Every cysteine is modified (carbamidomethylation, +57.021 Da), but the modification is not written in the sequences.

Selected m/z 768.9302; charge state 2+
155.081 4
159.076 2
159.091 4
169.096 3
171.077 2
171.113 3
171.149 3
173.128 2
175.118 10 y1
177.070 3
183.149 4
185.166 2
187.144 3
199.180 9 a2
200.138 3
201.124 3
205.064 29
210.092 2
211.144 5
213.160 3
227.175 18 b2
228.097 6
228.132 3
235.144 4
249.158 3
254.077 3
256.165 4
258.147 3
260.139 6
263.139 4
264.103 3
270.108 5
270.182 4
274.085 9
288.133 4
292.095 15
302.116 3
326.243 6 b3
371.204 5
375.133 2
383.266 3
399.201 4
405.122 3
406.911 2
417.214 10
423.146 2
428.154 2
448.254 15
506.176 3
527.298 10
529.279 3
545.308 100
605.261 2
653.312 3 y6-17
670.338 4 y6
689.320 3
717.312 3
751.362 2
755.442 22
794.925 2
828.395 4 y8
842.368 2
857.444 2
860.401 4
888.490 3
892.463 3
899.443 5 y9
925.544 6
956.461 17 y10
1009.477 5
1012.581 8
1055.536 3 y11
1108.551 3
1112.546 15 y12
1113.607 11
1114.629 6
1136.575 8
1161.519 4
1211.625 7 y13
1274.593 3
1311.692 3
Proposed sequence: ILVVGVGATGGYFGAR
Certainty: 99%
Alternative assignments: n/a
PTMs: none
Calculated mass: 1535.8460 Da
Cleavages seen: 9 of 15
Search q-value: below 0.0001
Protein: 2-dehydropantoate 2-reductase (panE, Q1LB47)
Neutral mass: 1535.846 Da
Probable co-eluting peptide: M(+15.99)GSMTSGLPLPPGFK, charge 2, m/z 768.38; its peaks: b2 = 205.064; b3 = 292.095; y4 = 448.254; y5 = 545.308; y7 = 755.442; y10 = 1012.581

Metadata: Species sampled: Cupriavidus metallidurans CH34. The sample: medium: Tris-buffered mineral salt medium with sodium gluconate. Peptides were generated by digestion with trypsin. Which instrument and fragmentation? Orbitrap Exploris 480 and HCD.